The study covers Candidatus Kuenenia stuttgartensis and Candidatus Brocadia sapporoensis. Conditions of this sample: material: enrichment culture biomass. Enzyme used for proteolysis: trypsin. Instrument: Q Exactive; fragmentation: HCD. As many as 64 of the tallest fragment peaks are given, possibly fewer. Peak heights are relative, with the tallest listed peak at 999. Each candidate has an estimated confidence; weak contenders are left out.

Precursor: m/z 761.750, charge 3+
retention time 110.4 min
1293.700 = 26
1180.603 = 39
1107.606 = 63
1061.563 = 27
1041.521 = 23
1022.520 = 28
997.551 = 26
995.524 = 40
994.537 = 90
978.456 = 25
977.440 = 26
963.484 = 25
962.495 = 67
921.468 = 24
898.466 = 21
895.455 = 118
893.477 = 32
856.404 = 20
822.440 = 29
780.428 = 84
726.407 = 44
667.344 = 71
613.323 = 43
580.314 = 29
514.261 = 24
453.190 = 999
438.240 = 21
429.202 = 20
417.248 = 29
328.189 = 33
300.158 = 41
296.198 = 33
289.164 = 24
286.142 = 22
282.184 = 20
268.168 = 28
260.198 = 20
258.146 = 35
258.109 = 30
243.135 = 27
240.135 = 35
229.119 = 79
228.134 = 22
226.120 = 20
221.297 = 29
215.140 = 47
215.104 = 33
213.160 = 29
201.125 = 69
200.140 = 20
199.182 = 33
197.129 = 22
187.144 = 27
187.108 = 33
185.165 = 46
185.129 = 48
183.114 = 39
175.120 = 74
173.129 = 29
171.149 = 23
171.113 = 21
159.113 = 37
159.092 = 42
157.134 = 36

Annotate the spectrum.
175.120 y1+ +R
417.248 y3+ +IE
580.314 y4+ +Y
667.344 y5+ +S
780.428 y6+ +L
895.455 y7+ +D
1107.606 y9+ +LV
1293.700 y11+ +SV
185.129 b2+ +LA
300.158 b3+ +D
613.323 b6+ +VDV
726.407 b7+ +I
157.134 a2+
286.142 int(ADV)
328.189 int(DVI)
429.202 int(DVDV)

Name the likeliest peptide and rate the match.
LADVDVIYTSVLVDLSYIER
Estimated probability: 90%

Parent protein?
YfdX protein (KsCSTR_24880, A0A2C9CLM3, Kuenenia stuttgartiensis), residues 182 to 201; it is shared, with other genes numbering 1.

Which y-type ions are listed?
y1, y3, y4, y5, y6, y7, y9 and y11.

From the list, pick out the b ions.
b2, b3, b6 and b7.

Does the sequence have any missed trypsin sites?
Zero missed sites.